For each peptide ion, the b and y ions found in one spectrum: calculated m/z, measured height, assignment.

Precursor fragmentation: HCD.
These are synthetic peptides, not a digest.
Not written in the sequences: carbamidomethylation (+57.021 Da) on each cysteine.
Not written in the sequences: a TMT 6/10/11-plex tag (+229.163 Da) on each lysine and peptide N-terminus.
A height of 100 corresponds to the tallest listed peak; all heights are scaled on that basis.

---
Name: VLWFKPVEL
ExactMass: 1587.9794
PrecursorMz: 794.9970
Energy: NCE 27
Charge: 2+
masses: [261.145,329.239,442.323,457.266,566.868,615.394,628.402,630.881,664.928,729.450,775.470,814.524,961.592,1132.728,1147.671,1260.755]
heights: [3,74,58,22,100,4,33,3,49,93,19,26,25,10,23,26]
label: ["y2","b1","b2","y4","b5^2","b6^2","b3","y8^2","b7^2","b8^2","b4","y5","y6","b5","y7","y8"]

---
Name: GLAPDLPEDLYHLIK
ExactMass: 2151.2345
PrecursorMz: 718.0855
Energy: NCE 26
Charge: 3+
masses: [370.255,376.276,451.787,471.313,489.360,508.329,565.842,602.444,678.890,683.393,735.432,739.503,775.906,796.477,832.448,841.472,888.990,902.566,1137.599,1250.683,1413.746]
heights: [33,33,17,8,71,25,8,46,8,38,50,42,100,38,100,8,25,8,25,8,29]
label: ["y4^2","y1","y5^2","b3","y2","y6^2","y7^2","y3","y9^2","b5","y10^2","y4","b12^2","b6","b13^2","y12^2","b14^2","y5","b9","b10","b11"]

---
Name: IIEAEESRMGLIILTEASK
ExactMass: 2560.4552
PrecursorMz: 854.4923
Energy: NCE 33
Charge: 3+
masses: [343.254,376.276,456.338,463.308,534.345,579.322,585.381,637.400,656.418,663.387,673.353,729.895,764.435,780.971,785.461,786.437,824.487,842.979,877.519,889.008,899.521,914.503,950.045,953.529,989.048,990.603,1014.566,1050.085,1053.569,1093.601,1110.111,1273.793,1404.833]
heights: [85,100,32,34,53,17,39,6,18,32,9,25,63,9,32,44,67,32,57,18,24,40,12,11,34,33,26,20,29,9,73,10,10]
label: ["b1","y1","b2","y2","y3","b8^2","b3","y10^2","b4","y4","b10^2","b11^2","y5","y12^2","b5","b12^2","y13^2","b13^2","y6","y14^2","b14^2","b6","b15^2","y15^2","y16^2","y7","b16^2","b17^2","y17^2","b18^2","y18^2","y10","y11"]